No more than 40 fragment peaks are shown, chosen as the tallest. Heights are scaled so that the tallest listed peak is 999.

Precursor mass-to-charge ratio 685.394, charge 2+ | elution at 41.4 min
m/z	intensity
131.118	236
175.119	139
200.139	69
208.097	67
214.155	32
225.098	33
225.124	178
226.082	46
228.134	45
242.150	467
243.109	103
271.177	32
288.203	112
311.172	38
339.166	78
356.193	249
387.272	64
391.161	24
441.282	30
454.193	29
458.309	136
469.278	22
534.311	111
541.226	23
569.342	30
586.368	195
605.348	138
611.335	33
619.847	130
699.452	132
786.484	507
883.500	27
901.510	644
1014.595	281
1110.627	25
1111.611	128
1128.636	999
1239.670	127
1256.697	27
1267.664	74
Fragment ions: 175.119: y1, 288.203: y2, 387.272: y3, 458.309: y4, 586.368: y5, 699.452: y6, 786.484: y7, 901.510: y8, 1014.595: y9, 1128.636: y10, 1256.697: y11, 242.150: b2, 356.193: b3, 469.278: b4, 271.177: y2-NH3, 441.282: y4-NH3, 569.342: y5-NH3, 883.500: y8-H2O, 1110.627: y10-H2O, 1111.611: y10-NH3, 1239.670: y11-NH3, 619.847: y11-H2O^2, 225.124: b2-NH3, 339.166: b3-NH3, 214.155: a2, 200.139: int. NL-CO, 228.134: int. NL, 243.109: int. QN
Top candidate: IQNLDSLQAVLR, probability 99%
Share of listed intensity explained: 85%
Protein: Sucrose synthase (SBSS2, Q6SJP5)
Order not shown by the fragments: none

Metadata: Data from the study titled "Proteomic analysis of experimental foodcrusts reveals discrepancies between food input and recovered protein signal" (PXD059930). Digested with trypsin. The instrument in this experiment was Orbitrap Fusion; ions were fragmented by HCD.